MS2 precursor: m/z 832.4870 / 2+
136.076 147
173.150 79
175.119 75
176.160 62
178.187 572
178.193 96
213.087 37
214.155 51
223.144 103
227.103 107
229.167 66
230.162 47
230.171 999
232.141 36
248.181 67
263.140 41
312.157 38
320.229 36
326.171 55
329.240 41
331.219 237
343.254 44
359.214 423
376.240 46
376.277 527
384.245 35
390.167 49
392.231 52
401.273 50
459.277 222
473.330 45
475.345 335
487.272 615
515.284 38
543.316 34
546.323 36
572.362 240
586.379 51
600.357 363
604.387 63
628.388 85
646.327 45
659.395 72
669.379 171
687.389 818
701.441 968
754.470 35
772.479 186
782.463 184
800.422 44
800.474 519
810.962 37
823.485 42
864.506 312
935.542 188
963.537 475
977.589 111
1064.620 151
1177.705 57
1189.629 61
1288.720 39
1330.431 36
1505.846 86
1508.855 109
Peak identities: {"y1 +K[TMT6plex]": 376.28, "y2 +V": 475.35, "y3 +E": 604.39, "y4 +P": 701.44, "y5 +Y": 864.51, "y6 +L": 977.59, "y7 +S": 1064.62, "y8 +I": 1177.71, "b1 +[TMT6plex]-E": 359.21, "b2 +Q": 487.27, "b3 +I": 600.36, "b4 +S": 687.39, "b5 +L": 800.47, "b6 +Y": 963.54, "b8 +PE": 1189.63, "y3-H2O": 586.38, "b4-H2O": 669.38, "b5-H2O": 782.46, "a1": 331.22, "a2": 459.28, "a3": 572.36, "a4": 659.40, "a5": 772.48, "a6": 935.54, "p-H2O++": 823.49, "int PE": 227.10, "int PEV": 326.17, "int YPE": 390.17, "immonium Y": 136.08, "tag ion": 230.17}
Proposed peptide: [TMT6plex]-EQISLYPEVK[TMT6plex]
Conf.: 0.99
Other candidates: none close
Modifications: a TMT 6/10/11-plex tag on the N-terminus and a TMT 6/10/11-plex tag on K10
Monoisotopic mass: 1662.9598 Da
Mass error: -0.2 ppm
Explained intensity: 79%
Bonds covered: 9 of 9
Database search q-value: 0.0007
Observed mass: 1662.959 Da
Residues whose order the peaks leave open: none

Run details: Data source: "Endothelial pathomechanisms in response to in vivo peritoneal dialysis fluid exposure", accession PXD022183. The sample analysed here came from Homo sapiens. Proteins were cut into peptides with trypsin. The peptide ions were fragmented by HCD; the mass spectrometer was Q Exactive.